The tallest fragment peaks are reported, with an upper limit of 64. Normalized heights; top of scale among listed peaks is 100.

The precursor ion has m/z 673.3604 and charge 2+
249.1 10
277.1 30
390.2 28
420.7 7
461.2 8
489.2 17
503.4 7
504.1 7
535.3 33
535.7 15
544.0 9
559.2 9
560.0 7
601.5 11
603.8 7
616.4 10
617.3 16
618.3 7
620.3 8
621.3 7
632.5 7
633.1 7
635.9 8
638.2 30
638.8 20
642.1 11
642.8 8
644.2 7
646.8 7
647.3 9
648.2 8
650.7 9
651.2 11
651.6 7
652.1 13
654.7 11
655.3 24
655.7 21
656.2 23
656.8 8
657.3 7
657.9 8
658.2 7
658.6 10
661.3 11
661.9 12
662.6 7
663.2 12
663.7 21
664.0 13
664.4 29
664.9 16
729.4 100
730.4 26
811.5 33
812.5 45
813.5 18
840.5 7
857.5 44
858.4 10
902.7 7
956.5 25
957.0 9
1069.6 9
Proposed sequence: FEIVQPEEAKR
Conf.: 99%
Lower-ranked matches: none
PTMs: none
Precursor mass error: +1.8 ppm
Precursor neutral mass: 1344.706 Da
Residues the ladder does not order: F1-E2, P6-E7, E8-R11
Fragment annotation:
ion	m/z
a2	249.1
b2	277.1
b3	390.2
a4	461.2
b4	489.2
y4	503.4
y9²⁺	535.3
b5	617.3
b5 M+1	618.3
precursor-H2O²⁺	664.4
y6	729.4
y6 M+1	730.4
y7-NH3	840.5
y7	857.5
y7 M+1	858.4
y8	956.5
y9	1069.6

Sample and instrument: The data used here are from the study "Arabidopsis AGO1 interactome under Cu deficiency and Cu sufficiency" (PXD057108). The sample was obtained from Arabidopsis thaliana. Sample details: strain: Col-0; material: seedlings; time: 12 days growth; extract: Strep-Tactin affinity purification of TST-AGO1 complexes. The protease used was trypsin. Instrument: Orbitrap Fusion; fragmentation: CID. MS2 resolution: low (0.5 m/z tolerance).